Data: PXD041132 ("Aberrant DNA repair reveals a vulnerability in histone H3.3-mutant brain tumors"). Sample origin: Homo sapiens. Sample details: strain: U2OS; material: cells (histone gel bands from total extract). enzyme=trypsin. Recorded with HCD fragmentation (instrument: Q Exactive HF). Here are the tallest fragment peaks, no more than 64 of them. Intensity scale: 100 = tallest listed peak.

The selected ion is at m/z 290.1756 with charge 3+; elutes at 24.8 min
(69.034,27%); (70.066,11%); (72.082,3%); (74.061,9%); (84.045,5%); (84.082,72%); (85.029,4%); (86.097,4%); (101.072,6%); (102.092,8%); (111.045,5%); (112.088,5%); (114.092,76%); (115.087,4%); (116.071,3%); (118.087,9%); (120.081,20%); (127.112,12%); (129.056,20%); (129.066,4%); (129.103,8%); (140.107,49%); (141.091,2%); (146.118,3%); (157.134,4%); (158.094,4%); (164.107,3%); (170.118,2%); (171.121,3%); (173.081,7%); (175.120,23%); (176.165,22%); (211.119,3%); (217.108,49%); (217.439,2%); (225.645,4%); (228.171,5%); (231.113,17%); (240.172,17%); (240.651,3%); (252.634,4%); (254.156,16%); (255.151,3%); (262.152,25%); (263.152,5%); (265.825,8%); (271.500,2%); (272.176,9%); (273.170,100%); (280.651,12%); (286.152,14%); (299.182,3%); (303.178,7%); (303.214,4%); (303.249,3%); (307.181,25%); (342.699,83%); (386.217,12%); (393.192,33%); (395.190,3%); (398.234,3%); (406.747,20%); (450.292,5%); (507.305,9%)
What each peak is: 175.120 y1+, 386.217 y4+, 307.181 y6++, 342.699 y7++, 164.107 b3++, 158.094 y1-NH3+, 263.152 y5-NH3++, 157.134 a1+, 228.171 a2+, 70.066 imm P, 112.088 imm R-NH3
Likeliest peptide: K(+56.03)AARPGGR
Estimated confidence: 90%
Formula: C36H65N15O10
Monoisotopic mass: 867.5039 Da
Precursor error: +1.2 ppm
Intensity explained: 19%
Bond coverage: 5 of 7
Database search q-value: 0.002
Organism: Homo sapiens
Precursor neutral mass: 867.505 Da